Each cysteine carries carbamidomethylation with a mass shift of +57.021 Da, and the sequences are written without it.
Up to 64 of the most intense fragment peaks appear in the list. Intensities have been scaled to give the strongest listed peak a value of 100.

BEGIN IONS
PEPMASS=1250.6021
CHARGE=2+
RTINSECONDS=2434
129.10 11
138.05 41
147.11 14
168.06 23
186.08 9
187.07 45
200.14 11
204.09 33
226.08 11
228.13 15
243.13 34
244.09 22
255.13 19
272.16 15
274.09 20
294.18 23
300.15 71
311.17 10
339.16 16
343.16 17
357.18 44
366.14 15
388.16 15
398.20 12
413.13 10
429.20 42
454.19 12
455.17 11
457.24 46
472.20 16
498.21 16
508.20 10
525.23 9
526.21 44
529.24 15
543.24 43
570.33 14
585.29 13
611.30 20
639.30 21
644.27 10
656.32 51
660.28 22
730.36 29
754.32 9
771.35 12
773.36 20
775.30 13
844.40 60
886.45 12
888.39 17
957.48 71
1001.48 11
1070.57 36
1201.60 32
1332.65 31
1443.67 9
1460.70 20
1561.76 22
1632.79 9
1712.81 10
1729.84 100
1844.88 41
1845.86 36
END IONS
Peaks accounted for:
147.11	y1 +K
294.18	y2 +F
457.24	y3 +Y
570.33	y4 +I
730.36	y5 +C
844.40	y6 +N
957.48	y7 +L
1070.57	y8 +I
1201.60	y9 +M
1332.65	y10 +M
1460.70	y11 +Q
1561.76	y12 +T
1632.79	y13 +A
1729.84	y14 +P
1844.88	y15 +D
187.07	b2 +DA
300.15	b3 +L
429.20	b4 +E
543.24	b5 +N
656.32	b6 +I
771.35	b7 +D
129.10	y1-H2O
1443.67	y11-NH3
1712.81	y14-NH3
525.23	b5-H2O
526.21	b5-NH3
639.30	b6-NH3
754.32	b7-NH3
272.16	a3
200.14	internal NI-CO
226.08	internal EN-H2O
228.13	internal NI
243.13	internal LE
244.09	internal EN
339.16	internal LEN-H2O
343.16	internal NID
357.18	internal LEN
388.16	internal LNC
398.20	internal PATQ
472.20	internal ENID
529.24	internal PATQM
660.28	internal PATQMM
Best hit: DALENIDPATQMMILNCIYFK
Probability: 99%
Formula: C110H174N26O34S3
Precursor mass error: +1.9 ppm
Matched intensity: 76%
Organism: Homo sapiens

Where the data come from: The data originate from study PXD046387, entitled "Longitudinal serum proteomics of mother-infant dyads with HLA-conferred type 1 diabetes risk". Taxonomy: Homo sapiens. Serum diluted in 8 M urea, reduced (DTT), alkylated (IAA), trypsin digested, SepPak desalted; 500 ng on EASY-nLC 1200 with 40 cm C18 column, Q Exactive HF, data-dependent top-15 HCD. The sample: material: serum; clinical group: HLA-conferred type 1 diabetes risk; time: time of delivery. Protein digestion was performed with trypsin. Fragmentation was carried out by HCD, with Q Exactive HF as the instrument.